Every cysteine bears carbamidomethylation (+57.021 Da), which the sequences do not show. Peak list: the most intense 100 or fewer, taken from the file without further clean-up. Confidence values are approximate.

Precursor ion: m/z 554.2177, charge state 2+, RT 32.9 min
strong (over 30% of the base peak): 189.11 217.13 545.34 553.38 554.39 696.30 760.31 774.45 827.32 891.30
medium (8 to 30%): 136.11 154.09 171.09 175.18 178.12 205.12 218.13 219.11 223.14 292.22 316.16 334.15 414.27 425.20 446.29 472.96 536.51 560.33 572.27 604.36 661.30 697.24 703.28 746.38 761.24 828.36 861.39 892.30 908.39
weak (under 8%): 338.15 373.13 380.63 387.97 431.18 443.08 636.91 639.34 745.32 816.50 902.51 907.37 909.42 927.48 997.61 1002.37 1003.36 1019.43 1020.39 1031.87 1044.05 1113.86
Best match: SEMGMM[Oxidation]SYR (highly likely)
Modifications: oxidation on M6 | Error: +1.2 ppm | Share of listed intensity explained: 42% | Backbone bonds with an ion: 7 of 8 | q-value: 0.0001 | Measured neutral mass: 1106.421 Da | Residues the ladder does not order: S1-E2
Annotated peaks:
760.31 → y6
217.13 → b2
189.11 → a2
545.34 → prec-H2O^2
891.30 → y7
446.29 → y7^2
761.24 → y6 13C
892.30 → y7 13C
703.28 → y5
572.27 → y4
425.20 → y3
136.11 → immonium Y
175.18 → y1
338.15 → y2
380.63 → y6^2
1002.37 → y8-H2O

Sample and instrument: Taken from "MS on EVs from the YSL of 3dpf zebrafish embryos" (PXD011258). The sample originates from Danio rerio. The study characterises extracellular vesicles (exosomes) in zebrafish using CD63-pHluorin as a marker. EVs from cultured zebrafish fibroblasts were profiled first. Then EVs from dissociated 3 dpf embryos expressing CD63-pHluorin in the yolk syncytial layer were enriched by GFP-trap and compared with a background pull-down from non-expressing control embryos. Sample conditions: material: extracellular vesicles. Protease for the digest: trypsin. Instrument = LTQ Orbitrap; fragmentation = HCD. Low-resolution MS/MS; allow 0.5 m/z on fragment masses.